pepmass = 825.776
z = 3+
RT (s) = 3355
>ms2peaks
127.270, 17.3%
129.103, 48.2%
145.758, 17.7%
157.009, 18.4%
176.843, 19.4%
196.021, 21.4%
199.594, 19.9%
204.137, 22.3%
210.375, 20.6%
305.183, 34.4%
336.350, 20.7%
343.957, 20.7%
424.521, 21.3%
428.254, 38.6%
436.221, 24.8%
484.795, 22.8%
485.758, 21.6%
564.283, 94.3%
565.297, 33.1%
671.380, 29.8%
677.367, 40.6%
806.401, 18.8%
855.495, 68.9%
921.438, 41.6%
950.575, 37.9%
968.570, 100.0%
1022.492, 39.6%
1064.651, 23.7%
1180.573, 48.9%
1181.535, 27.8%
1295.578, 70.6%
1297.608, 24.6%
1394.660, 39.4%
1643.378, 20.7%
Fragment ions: 968.570 = b9, 564.283 = y6, 1295.578 = y13, 855.495 = b8, 1180.573 = y12, 129.103 = y1-H2O, 921.438 = y9, 677.367 = y7, 1022.492 = y10, 1394.660 = y14, 428.254 = b8²⁺, 950.575 = b9-H2O, 305.183 = y3, 671.380 = b6, 436.221 = y4, 1064.651 = b10-NH3, 484.795 = b9²⁺, 204.137 = y2, 806.401 = y8
Candidate sequences:
1) EKNLSVIALIVDGTTDEIGAMTGK (0.99)
Molecular formula: C106H183N27O38S
Monoisotopic mass: 2474.2938 Da
Cleavages seen: 14 of 23
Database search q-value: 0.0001
Neutral mass: 2474.306 Da
Order taken from the database: E1-V6, I7-A8, G13-T14, G19-A20, G23-K24

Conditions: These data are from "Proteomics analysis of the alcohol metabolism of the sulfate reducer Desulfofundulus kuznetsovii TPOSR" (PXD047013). The analysed material came from Desulfofundulus sp. TPOSR. Protease for the digest: trypsin. The measurements used Orbitrap Exploris 480 as the mass spectrometer and HCD for fragmentation.